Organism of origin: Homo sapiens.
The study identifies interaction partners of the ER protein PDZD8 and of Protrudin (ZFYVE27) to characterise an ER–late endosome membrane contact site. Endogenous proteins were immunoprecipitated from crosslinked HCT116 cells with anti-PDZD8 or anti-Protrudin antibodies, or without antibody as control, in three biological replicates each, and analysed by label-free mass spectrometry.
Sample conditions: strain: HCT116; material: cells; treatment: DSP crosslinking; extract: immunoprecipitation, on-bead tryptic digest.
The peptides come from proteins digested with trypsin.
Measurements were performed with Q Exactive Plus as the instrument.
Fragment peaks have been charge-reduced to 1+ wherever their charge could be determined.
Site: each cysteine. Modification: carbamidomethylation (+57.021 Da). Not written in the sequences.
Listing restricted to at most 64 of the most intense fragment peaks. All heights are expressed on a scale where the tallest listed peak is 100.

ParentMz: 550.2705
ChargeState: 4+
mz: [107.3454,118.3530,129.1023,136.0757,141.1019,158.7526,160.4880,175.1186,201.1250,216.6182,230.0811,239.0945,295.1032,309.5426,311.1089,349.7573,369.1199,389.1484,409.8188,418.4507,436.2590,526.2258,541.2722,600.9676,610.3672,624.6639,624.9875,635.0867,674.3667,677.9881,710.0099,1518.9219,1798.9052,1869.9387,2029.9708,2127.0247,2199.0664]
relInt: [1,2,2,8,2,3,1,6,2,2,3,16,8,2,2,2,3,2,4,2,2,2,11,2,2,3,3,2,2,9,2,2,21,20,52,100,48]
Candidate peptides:
1. APCAGPSREEELAAVREAER (prob. 0.90)
Modified residues: only the fixed ones; Formula: C89H148N30O33S; Mass error: -0.8 ppm; Matched intensity: 57%; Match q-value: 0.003; Source protein: Multiple myeloma tumor-associated protein 2 (MMTAG2, Q9BU76)
Labelled peaks: {"2127.0247": "y19", "2029.9708": "y18", "1798.9052": "y16", "1869.9387": "y17", "175.1186": "y1", "141.1019": "a2"}